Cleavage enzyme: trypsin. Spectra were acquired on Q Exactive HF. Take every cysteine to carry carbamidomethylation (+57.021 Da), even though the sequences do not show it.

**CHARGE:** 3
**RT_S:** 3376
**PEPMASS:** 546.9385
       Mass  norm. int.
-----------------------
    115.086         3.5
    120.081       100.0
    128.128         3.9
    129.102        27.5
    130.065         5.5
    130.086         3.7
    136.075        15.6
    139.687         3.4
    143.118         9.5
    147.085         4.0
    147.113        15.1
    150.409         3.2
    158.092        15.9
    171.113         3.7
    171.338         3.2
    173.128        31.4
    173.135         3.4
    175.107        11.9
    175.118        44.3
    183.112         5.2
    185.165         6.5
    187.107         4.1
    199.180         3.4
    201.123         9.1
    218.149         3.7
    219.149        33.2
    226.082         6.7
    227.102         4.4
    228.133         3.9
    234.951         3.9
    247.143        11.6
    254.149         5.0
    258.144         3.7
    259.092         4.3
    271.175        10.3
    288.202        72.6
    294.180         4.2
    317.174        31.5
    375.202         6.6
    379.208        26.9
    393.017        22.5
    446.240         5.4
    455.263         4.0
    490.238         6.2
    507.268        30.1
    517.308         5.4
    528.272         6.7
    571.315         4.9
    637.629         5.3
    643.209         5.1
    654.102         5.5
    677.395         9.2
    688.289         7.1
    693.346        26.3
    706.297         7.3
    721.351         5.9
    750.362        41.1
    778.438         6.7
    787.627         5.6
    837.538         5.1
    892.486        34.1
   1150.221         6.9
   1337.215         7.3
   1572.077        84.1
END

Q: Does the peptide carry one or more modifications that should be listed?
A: Negative.

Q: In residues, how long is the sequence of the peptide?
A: A total of 14 residues.

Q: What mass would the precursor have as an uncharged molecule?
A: From (m/z − 1.00728) × 3 we get 1637.794 Da.

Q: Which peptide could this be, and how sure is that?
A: FVQAVENTGWQGFR, high

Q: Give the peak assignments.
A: Imm-F 120.08 | y1-NH3 158.09 | y1 175.12 | a2 219.15 | b2 247.14 | b3 375.20 | y3 379.21 | b4 446.24 | y4-NH3 490.24 | y4 507.27 | y5 693.35 | y6 750.36

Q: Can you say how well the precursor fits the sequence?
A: The computed m/z is 546.9390; the error is therefore -0.8 ppm.

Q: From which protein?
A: SPRY domain containing protein (A0A3Q0KUE6), residues 775 to 788 (shared; other genes: 2).

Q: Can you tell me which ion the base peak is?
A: The peak at m/z 120.081 is Imm-F: the immonium ion of phenylalanine.

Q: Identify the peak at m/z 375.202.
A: The annotation at m/z 375.202 is b3, which stands for the first 3 residues (FVQ), charge 1+.